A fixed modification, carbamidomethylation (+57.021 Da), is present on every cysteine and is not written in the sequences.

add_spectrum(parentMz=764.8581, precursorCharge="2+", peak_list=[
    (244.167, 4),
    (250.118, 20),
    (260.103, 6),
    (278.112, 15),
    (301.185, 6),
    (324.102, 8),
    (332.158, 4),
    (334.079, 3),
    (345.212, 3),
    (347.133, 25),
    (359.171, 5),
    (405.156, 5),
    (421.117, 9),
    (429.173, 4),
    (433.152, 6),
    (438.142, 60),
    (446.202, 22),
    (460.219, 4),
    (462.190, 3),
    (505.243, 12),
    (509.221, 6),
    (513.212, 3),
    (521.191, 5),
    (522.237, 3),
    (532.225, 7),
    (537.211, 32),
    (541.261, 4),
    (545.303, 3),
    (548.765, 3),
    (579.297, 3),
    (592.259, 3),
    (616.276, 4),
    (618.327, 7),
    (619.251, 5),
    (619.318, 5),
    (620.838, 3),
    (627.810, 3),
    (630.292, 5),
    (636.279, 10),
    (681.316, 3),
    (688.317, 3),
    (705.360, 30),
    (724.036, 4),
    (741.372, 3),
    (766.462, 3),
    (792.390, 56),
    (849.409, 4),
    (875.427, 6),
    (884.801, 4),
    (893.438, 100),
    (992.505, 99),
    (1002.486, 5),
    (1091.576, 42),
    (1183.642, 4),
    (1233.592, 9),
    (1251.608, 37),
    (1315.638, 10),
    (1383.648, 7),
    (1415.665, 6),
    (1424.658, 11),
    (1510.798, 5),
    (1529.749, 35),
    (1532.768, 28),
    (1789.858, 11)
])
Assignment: NYCVVTSSICTPK - firm
Modifications: only the fixed ones | Chemical formula: C64H105N17O22S2 | Calculated mass: 1527.7062 Da | Intensity explained: 67% | Cleavages seen: 10 of 12 | Protein match: Fidgetin-like protein 1 (Fignl1, Q8BPY9) | Taxon: Mus musculus | Observed mass: 1527.702 Da
Peak assignments: 244.17 [y2], 345.21 [y3], 505.24 [y4], 618.33 [y5], 705.36 [y6], 792.39 [y7], 893.44 [y8], 992.51 [y9], 1091.58 [y10], 1251.61 [y11], 278.11 [b2], 438.14 [b3], 537.21 [b4], 636.28 [b5], 875.43 [y8-H2O], 1233.59 [y11-H2O], 260.10 [b2-H2O], 421.12 [b3-NH3], 619.25 [b5-NH3], 250.12 [a2], 324.10 [YC internal], 460.22 [CVVT internal], 522.24 [YCVV internal]

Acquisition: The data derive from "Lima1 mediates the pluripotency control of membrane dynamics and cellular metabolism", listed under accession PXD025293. Origin (species): Mus musculus. Enzymatic digestion was performed using trypsin. Instrument | timsTOF Pro. Fragment m/z values are singly charged equivalents where a charge could be assigned, and as recorded otherwise.